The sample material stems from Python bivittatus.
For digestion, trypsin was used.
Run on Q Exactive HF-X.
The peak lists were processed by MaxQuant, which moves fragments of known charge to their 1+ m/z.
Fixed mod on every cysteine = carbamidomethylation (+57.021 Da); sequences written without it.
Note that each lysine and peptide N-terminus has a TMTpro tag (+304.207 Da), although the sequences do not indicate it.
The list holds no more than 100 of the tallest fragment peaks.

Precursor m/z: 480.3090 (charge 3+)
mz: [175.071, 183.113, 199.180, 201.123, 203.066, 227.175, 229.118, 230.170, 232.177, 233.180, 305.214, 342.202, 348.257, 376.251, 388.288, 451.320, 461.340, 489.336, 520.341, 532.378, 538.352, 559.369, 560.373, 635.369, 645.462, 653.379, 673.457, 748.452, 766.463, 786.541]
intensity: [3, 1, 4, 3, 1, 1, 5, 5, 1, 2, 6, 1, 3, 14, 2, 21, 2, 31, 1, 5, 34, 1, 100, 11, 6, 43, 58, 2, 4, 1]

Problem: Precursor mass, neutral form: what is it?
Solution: Result 1437.905 Da; calc: (m/z − 1.00728) × 3.

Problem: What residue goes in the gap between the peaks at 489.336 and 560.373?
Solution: The match is alanine (A): gap 71.037, residue mass 71.037.

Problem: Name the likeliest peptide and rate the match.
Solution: ALALIDSK (99%)

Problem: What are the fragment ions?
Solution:
  175.071 int DS-CO
  199.180 int LI-CO
  201.123 int ID-CO
  203.066 int DS
  227.175 int LI
  229.118 int ID
  305.214 tag ion
  342.202 int LID
  348.257 a1
  376.251 b1
  451.320 y1
  461.340 a2
  489.336 b2
  520.341 y2-H2O
  532.378 a3
  538.352 y2
  560.373 b3
  635.369 y3-H2O
  645.462 a4
  653.379 y3
  673.457 b4
  748.452 y4-H2O
  766.463 y4
  786.541 b5

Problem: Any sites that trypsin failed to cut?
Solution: The peptide contains none.

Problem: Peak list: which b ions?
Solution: b1, b2, b3, b4 and b5.

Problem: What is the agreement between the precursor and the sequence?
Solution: We calculate m/z 480.3090, so the error is 0.0 ppm.